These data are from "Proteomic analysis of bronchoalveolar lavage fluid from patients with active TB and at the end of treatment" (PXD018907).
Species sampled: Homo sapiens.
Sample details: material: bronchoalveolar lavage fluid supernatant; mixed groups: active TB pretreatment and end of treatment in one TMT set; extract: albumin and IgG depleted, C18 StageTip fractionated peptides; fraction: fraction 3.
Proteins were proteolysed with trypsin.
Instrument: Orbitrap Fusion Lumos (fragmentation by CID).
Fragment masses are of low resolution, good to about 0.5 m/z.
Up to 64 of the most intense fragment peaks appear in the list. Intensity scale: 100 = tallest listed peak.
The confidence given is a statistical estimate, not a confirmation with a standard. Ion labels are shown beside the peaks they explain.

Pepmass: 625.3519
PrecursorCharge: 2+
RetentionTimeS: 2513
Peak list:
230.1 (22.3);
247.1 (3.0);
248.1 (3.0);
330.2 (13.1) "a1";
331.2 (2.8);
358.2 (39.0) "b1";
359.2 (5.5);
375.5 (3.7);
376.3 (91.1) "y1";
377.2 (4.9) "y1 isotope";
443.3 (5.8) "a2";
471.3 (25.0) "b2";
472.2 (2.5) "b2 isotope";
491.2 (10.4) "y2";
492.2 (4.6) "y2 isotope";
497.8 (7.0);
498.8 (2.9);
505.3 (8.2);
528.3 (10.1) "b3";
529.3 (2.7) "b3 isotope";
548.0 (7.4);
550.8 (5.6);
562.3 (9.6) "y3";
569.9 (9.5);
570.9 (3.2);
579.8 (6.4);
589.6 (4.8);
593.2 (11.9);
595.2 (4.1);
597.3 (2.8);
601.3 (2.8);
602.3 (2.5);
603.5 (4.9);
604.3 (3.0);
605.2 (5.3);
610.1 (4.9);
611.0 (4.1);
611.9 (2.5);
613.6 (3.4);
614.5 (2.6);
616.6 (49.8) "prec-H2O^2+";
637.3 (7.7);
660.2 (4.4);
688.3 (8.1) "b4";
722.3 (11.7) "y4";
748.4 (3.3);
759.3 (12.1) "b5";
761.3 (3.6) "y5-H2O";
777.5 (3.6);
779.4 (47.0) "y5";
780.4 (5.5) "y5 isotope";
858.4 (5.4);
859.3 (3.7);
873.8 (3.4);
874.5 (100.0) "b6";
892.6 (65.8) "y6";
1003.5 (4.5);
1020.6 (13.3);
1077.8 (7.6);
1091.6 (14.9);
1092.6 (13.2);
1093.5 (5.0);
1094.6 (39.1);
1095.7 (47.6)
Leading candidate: [TMT6plex]-QLGC[Carbamidomethyl]ADK[TMT6plex] - 0.99
Theoretical neutral mass: 1248.6902 Da
Backbone bonds with an ion: 6 of 6
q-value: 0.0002
Source protein: Scavenger receptor cysteine-rich type 1 protein M130 (CD163, Q86VB7)